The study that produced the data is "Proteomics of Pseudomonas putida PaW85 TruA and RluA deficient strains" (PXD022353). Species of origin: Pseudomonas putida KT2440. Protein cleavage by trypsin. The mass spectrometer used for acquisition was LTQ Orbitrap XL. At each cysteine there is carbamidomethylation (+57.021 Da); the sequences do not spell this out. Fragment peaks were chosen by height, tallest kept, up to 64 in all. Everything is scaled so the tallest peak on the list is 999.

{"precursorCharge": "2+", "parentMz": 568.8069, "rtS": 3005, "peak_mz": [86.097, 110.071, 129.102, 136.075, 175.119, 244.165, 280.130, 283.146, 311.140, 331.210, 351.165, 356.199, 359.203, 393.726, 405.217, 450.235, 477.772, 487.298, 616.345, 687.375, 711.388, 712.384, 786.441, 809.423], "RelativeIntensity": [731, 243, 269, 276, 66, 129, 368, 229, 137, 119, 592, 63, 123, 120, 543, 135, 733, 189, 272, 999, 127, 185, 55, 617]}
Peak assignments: 175.119 -> y1 | 359.203 -> y3 | 487.298 -> y4 | 616.345 -> y5 | 687.375 -> y6 | 786.441 -> y7 | 393.726 -> y7(2+) | 477.772 -> y9(2+) | 280.130 -> b3 | 351.165 -> b4 | 450.235 -> b5
Candidates, best first:
  [Gln->pyro-Glu]-QAPAVAEKSPR (confidence 0.99)
Calculated monoisotopic mass: 1135.5986 Da; Precursor error: +0.6 ppm; Intensity explained: 50%; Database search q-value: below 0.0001